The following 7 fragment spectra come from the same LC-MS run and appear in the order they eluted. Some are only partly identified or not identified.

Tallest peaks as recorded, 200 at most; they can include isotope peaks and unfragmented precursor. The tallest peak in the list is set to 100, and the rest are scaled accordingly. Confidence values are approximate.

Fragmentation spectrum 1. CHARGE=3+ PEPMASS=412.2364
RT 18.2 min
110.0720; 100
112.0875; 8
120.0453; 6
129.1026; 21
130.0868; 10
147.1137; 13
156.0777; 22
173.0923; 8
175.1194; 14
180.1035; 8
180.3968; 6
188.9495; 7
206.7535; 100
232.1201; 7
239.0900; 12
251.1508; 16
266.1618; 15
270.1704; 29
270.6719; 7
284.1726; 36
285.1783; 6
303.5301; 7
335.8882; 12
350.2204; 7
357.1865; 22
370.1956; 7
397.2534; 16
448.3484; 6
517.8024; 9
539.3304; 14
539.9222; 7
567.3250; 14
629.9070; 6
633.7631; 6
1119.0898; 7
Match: no reliable match

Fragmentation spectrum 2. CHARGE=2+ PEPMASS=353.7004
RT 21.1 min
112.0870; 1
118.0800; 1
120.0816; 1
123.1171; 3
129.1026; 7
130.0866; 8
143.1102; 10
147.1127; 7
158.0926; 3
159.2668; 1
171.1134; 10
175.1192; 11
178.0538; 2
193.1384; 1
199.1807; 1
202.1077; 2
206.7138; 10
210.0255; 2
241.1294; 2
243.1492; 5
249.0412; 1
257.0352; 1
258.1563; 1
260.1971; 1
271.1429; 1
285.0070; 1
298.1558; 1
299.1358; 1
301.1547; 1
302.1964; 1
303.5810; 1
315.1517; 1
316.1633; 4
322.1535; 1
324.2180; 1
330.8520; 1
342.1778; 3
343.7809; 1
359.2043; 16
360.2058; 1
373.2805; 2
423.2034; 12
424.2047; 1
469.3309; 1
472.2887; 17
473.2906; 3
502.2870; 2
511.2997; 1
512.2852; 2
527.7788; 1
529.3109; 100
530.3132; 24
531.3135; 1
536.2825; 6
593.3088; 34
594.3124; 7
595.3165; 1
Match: no peptide assigned

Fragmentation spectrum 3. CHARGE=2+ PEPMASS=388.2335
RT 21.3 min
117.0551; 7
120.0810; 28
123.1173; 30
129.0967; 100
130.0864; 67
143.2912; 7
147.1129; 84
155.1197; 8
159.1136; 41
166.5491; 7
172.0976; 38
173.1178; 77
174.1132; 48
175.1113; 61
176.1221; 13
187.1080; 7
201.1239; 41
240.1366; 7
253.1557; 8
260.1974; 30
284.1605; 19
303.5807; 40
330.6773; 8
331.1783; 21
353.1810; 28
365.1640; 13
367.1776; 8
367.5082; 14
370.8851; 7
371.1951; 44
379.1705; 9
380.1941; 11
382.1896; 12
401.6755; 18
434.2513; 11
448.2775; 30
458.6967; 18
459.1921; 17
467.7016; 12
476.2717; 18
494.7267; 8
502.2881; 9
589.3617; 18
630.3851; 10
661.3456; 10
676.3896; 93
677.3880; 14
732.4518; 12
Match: no peptide assigned

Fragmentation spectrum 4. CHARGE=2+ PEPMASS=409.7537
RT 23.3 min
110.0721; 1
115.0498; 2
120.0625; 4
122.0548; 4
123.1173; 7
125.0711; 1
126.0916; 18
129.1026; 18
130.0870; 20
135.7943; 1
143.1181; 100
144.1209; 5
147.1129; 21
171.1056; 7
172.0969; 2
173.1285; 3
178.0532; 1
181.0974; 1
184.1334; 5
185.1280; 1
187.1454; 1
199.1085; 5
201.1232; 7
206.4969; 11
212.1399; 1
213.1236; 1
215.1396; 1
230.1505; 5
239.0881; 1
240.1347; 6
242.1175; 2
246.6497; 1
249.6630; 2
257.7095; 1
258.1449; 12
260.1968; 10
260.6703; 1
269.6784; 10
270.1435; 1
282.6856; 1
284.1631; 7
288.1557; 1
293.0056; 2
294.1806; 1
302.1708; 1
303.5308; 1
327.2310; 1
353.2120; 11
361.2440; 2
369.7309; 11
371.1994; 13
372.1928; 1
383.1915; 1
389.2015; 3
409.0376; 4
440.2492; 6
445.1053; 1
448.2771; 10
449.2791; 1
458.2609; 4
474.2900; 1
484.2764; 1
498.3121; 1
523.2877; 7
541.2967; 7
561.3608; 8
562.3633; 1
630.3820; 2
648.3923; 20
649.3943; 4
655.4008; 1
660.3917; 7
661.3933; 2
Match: IEKSTLK [strong]
Modifications: none
Cleavages seen: 5 of 6
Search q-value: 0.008
Protein match: Probable translation initiation factor IF-2 (infB, Q8U1R8)
Position in protein: 219-225
Identified fragments:
147.1129: y1
260.1968: y2
361.2440: y3
448.2771: y4
353.2120: y6^2+
458.2609: b4
129.1026: y1-H2O
130.0870: y1-NH3
440.2492: b4-H2O
541.2967: b5-H2O
215.1396: a2
284.1631: internal-STL-H2O
302.1708: internal-STL
449.2791: y4 M+1

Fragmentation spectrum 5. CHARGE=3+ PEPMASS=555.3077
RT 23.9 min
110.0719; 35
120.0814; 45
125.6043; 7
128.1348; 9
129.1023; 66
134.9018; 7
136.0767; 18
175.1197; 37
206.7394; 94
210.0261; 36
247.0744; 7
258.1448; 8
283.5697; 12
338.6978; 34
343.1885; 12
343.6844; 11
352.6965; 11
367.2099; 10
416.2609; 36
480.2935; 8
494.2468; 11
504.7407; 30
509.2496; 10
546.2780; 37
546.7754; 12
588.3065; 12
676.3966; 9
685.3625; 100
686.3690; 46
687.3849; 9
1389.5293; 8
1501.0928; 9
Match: none found

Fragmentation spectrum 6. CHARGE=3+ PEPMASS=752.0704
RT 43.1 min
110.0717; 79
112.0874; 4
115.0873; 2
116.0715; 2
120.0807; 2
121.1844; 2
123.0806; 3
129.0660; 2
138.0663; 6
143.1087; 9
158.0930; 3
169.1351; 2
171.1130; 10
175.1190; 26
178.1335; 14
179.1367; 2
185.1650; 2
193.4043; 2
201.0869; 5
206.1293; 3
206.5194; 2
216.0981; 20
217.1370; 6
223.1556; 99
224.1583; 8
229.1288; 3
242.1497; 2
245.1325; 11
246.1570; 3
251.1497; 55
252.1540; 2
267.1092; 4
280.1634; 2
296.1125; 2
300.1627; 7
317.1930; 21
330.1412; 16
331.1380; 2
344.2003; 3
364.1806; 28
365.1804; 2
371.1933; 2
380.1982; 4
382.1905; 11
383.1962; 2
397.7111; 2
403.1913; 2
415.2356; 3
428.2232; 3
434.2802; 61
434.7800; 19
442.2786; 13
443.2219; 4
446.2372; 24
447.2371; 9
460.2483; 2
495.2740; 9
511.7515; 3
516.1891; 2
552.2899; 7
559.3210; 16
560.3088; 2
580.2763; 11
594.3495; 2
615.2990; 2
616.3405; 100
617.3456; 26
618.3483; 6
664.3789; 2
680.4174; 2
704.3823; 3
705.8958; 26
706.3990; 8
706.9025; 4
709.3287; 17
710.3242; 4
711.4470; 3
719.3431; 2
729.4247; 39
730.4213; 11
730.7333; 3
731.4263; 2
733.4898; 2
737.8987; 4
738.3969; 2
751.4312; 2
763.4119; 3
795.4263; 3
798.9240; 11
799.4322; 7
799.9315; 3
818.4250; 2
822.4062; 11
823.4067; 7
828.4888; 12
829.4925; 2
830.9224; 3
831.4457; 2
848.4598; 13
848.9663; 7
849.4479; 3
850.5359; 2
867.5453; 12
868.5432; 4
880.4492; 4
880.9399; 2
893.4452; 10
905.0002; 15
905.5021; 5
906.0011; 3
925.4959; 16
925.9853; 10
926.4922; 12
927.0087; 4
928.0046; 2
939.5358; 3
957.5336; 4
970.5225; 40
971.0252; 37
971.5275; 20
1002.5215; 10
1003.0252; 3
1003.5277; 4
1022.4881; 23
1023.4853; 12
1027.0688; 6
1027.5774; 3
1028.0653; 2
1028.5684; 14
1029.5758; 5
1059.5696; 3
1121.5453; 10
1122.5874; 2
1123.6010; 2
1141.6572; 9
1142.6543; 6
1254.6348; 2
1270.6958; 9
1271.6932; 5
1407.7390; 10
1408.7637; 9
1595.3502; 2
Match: HIMLVADM(+15.99)MTLDGIVRPIGR [moderate] or HIMLVADMM(+15.99)TLDGIVRPIGR [very weak]
Protein match: DNA-directed RNA polymerase subunit Rpo1C (rpo1C, Q8U0M5)
Position in protein: 306-325
Identified fragments for the first candidate:
175.1190: y1
442.2786: y4
867.5453: y8
434.2802: y8^2+
664.3789: y12^2+
737.8987: y13^2+
795.4263: y14^2+
830.9224: y15^2+
880.4492: y16^2+
1002.5215: y18^2+
251.1497: b2
382.1905: b3
495.2740: b4
594.3495: b5
580.2763: b10^2+
158.0930: y1-NH3
680.4174: y6-NH3
850.5359: y8-NH3
705.8958: y13-CH4SO^2+
763.4119: y14-CH4SO^2+
798.9240: y15-CH4SO^2+
822.4062: y15-NH3^2+
848.4598: y16-CH4SO^2+
970.5225: y18-CH4SO^2+
364.1806: b3-H2O
223.1556: a2
730.7333: parent-CH4SO^3+
344.2003: internal-MLV
415.2356: internal-MLVA
110.0717: imm(H)
112.0874: imm(R-NH3)
224.1583: a2 M+1
252.1540: b2 M+1
365.1804: b3-H2O M+1
383.1962: b3 M+1
434.7800: y8^2+ M+1
706.3990: y13-CH4SO^2+ M+1
706.9025: y13-CH4SO^2+ M+2
738.3969: y13^2+ M+1
799.4322: y15-CH4SO^2+ M+1
799.9315: y15-CH4SO^2+ M+2
848.9663: y16-CH4SO^2+ M+1
868.5432: y8 M+1
971.0252: y18-CH4SO^2+ M+1
971.5275: y18-CH4SO^2+ M+2
1003.0252: y18^2+ M+1
1003.5277: y18^2+ M+2

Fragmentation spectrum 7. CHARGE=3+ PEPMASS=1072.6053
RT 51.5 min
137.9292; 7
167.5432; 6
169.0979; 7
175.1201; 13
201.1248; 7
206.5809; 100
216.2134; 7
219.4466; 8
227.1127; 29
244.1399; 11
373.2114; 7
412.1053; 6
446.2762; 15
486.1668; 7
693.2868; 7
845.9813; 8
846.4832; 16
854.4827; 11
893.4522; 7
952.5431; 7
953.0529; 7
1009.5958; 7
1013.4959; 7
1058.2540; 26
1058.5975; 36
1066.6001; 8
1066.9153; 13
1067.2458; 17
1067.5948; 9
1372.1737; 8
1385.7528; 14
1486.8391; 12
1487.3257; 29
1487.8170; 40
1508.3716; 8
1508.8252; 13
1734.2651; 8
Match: SRPEWMVLTVLPVPPVTARPSITLETGIR [weak]
Identified fragments:
175.1201: y1
446.2762: y4
854.4827: y16^2+
952.5431: y18^2+
1486.8391: y27^2+
244.1399: b2
1508.8252: b13
1385.7528: b25^2+
845.9813: y16-NH3^2+
227.1127: b2-NH3
1066.6001: parent-H2O^3+
1066.9153: parent-NH3^3+
953.0529: y18^2+ M+1
1067.2458: parent-NH3^3+ M+1

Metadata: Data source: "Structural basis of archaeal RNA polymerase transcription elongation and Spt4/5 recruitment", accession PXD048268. This one is from Pyrococcus furiosus. His-tag pulldown on MagneHis beads from lysed cells, acetone precipitation, SDS-PAGE with 23 gel slices, in-gel trypsin digestion, C18 nanoLC, Q Exactive HF DDA Top30; Mascot-merged results per lane. The sample: material: His-tag affinity eluate from cell lysate; genotype: His-tagged rpoD (RNA polymerase subunit D); treatment: pulldown bait: His-tagged RNA polymerase; time: 12 hours growth; medium: half-strength SME with yeast extract, peptone, pyruvate; setting: 95 °C, anaerobic. The protease here was trypsin. Recorded on Q Exactive HF.